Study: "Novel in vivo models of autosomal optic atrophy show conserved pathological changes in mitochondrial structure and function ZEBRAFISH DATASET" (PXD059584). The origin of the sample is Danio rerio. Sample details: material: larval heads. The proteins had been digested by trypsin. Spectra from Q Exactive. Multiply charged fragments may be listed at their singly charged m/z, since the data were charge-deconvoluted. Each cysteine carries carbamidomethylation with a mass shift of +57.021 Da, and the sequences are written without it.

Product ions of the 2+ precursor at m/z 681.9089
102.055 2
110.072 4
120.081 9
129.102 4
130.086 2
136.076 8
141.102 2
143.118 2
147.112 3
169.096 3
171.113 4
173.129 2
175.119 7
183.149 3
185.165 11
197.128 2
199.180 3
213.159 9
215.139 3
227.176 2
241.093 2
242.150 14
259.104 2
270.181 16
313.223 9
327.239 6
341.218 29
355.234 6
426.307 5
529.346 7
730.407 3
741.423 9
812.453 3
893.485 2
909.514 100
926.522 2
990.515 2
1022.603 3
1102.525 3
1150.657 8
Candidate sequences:
* VLGAIPAPDLIQR (99%)
Mods: none
Theoretical neutral mass: 1361.8031 Da
Explained intensity: 77%
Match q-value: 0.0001
Species: Danio rerio
Neutral mass: 1361.803 Da
Order not fixed by the main ion series: V1-L2, P6-A7, P8-D9, L10-Q12
Peak identities: internal PA-CO at 141.102, internal LG-CO at 143.118, internal PA at 169.096, internal LG at 171.113, y1 at 175.119, a2 at 185.165, internal LI-CO at 199.180, b2 at 213.159, internal LI at 227.176, internal IQ at 242.150, b3 at 270.181, a4 at 313.223, b4 at 341.218, internal LIQ at 355.234, y4 at 529.346, y6 at 741.423, y8 at 909.514, y9 at 1022.603, y11 at 1150.657